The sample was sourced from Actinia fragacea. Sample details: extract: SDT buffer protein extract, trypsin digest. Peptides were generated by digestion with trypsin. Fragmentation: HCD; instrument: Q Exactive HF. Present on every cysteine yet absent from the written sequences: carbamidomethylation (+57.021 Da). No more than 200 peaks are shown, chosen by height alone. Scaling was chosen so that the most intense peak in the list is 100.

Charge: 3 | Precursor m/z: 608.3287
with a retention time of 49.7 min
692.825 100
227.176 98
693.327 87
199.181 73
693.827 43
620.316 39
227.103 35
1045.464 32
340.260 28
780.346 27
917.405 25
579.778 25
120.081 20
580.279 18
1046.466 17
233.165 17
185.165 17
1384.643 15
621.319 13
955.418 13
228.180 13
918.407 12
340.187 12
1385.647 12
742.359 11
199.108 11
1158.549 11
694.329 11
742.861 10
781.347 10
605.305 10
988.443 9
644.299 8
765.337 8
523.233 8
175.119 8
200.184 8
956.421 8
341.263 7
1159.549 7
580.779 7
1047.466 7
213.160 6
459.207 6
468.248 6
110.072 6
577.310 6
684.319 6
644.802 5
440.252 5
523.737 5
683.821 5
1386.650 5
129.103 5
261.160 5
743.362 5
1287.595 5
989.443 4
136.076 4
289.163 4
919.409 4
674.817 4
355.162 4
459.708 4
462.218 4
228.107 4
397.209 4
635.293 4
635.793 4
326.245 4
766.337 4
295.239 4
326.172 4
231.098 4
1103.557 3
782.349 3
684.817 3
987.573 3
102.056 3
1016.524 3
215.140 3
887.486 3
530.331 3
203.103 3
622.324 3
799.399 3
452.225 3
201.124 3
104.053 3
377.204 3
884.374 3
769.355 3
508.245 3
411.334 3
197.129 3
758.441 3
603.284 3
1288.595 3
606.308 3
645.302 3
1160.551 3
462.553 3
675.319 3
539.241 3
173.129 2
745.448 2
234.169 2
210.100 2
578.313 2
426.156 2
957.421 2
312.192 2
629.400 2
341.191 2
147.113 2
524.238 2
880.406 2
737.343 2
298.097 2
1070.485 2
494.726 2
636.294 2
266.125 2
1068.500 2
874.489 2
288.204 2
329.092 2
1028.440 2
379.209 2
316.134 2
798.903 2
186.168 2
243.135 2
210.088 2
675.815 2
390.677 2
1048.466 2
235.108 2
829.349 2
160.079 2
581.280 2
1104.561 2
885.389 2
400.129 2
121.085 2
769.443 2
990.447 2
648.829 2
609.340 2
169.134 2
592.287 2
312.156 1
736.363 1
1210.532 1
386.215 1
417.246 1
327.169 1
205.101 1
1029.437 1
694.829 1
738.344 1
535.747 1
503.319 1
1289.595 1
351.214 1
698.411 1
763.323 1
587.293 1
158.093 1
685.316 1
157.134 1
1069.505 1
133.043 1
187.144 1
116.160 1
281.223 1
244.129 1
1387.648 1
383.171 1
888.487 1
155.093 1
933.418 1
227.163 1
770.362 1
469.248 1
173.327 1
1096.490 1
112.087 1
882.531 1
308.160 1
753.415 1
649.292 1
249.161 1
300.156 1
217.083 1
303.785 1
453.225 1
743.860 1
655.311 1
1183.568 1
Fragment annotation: 175.119: y1 | 289.163: y2 | 452.225: y3 | 620.316: y5 | 780.346: y6 | 390.677: y6++ | 917.405: y7 | 459.207: y7++ | 988.443: y8 | 494.726: y8++ | 1045.464: y9 | 523.233: y9++ | 1158.549: y10 | 579.778: y10++ | 1287.595: y11 | 644.299: y11++ | 1384.643: y12 | 692.825: y12++ | 742.359: y13++ | 798.903: y14++ | 227.176: b2 | 340.260: b3 | 158.093: y1-NH3 | 603.284: y5-NH3 | 763.323: y6-NH3 | 1028.440: y9-NH3 | 635.293: y11-H2O++ | 683.821: y12-H2O++ | 684.319: y12-NH3++ | 199.181: a2 | 169.134: internal-VP-CO | 185.165: internal-LV-CO | 197.129: internal-VP | 199.108: internal-PE-CO | 213.160: internal-LV | 215.140: internal-EI-CO | 227.103: internal-PE | 235.108: internal-AY | 243.135: internal-EI | 266.125: internal-GAH | 298.097: internal-HC | 300.156: internal-EIG | 308.160: internal-VPE-H2O | 326.172: internal-VPE | 326.245: internal-LLV | 340.187: internal-PEI | 379.209: internal-IGAH | 397.209: internal-PEIG | 426.156: internal-GAHC | 468.248: internal-PEIGA | 605.305: internal-PEIGAH | 102.056: imm(E) | 110.072: imm(H) | 112.087: imm(R-NH3) | 133.043: imm(C(cam)) | 136.076: imm(Y) | 186.168: internal-LV-CO M+1 | 200.184: a2 M+1 | 228.107: internal-PE M+1 | 228.180: b2 M+1 | 341.191: internal-PEI M+1 | 341.263: b3 M+1 | 453.225: y3 M+1 | 459.708: y7++ M+1 | 469.248: internal-PEIGA M+1 | 523.737: y9++ M+1 | 524.238: y9++ M+2 | 580.279: y10++ M+1 | 580.779: y10++ M+2 | 581.280: y10++ M+3 | 606.308: internal-PEIGAH M+1 | 621.319: y5 M+1 | 622.324: y5 M+2 | 635.793: y11-H2O++ M+1 | 636.294: y11-H2O++ M+2 | 644.802: y11++ M+1 | 645.302: y11++ M+2 | 684.817: y12-NH3++ M+1 | 685.316: y12-NH3++ M+2 | 693.327: y12++ M+1 | 693.827: y12++ M+2 | 694.329: y12++ M+3 | 742.861: y13++ M+1 | 743.362: y13++ M+2 | 743.860: y13++ M+3 | 781.347: y6 M+1 | 782.349: y6 M+2 | 799.399: y14++ M+1 | 918.407: y7 M+1 | 919.409: y7 M+2 | 989.443: y8 M+1 | 990.447: y8 M+2 | 1029.437: y9-NH3 M+1 | 1046.466: y9 M+1 | 1047.466: y9 M+2 | 1048.466: y9 M+3 | 1159.549: y10 M+1 | 1160.551: y10 M+2 | 1288.595: y11 M+1 | 1289.595: y11 M+2 | 1385.647: y12 M+1 | 1386.650: y12 M+2 | 1387.648: y12 M+3
Best hit: ILLVPEIGAHCPAYNR
Certainty: 0.99
PTMs: only the fixed ones | Chemical formula: C82H131N23O22S | Precursor mass error: +4.5 ppm | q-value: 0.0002 | Source protein: Hemicentin-1-like (LOC116297261, A0A6P8I0R0) | Neutral mass: 1821.964 Da | Order not fixed by the main ion series: P12-A13